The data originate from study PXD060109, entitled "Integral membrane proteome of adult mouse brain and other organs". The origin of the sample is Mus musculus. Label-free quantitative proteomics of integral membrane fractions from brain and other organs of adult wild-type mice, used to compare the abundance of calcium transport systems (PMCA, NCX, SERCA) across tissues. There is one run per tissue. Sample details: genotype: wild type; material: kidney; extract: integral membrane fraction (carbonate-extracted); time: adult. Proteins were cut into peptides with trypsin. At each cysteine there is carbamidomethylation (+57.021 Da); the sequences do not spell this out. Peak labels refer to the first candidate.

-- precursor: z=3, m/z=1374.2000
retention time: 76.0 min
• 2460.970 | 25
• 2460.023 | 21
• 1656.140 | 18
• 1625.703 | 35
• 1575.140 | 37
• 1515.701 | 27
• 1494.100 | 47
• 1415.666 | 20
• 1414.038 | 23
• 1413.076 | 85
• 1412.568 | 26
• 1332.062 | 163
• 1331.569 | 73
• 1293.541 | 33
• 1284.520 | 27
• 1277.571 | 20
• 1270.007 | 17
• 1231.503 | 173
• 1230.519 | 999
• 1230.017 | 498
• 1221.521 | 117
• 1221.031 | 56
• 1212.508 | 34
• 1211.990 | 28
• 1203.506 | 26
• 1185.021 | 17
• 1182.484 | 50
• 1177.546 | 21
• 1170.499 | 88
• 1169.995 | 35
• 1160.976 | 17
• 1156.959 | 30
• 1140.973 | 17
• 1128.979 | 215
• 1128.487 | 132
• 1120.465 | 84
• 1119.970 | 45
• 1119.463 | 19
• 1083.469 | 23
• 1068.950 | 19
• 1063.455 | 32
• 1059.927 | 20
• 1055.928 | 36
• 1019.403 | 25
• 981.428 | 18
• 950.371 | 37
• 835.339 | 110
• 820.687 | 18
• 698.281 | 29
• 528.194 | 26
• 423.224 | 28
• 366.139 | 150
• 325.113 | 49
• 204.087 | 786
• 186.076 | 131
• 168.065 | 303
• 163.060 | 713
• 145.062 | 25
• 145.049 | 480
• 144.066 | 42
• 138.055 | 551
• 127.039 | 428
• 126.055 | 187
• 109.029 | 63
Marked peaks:
1230.519,Y1 2+ isotope
204.087,ox HexNAc
138.055,ox HexNAc fragment
1230.017,Y1 2+
168.065,ox HexNAc-2H2O
1128.979,Y0 2+ isotope
1332.062,Y2 2+ isotope
366.139,ox HexHexNAc
1128.487,Y0 2+
186.076,ox HexNAc-H2O
835.339,y6
1413.076,Y3 2+ isotope
1331.569,Y2 2+
144.066,ox HexNAc fragment
950.371,y7
1063.455,y8
698.281,y5
423.224,y3
1515.701,y12
1412.568,Y3 2+
528.194,ox Hex2HexNAc
1277.571,y10
981.428,y16 2+
Peptide call: MYN[Glycan:HexNAc2Hex9]CTATHTLLDHCDFEK
Match confidence: 90%
Elemental formula: C165H258N28O87S3 | Monoisotopic mass: 4119.5787 Da | Explained intensity: 58% | Organism: Mus musculus | Observed mass: 4119.578 Da | Order taken from the database: M1-Y2, N3-A6, T7-H8, T9-L10, C14-D15, F16-K18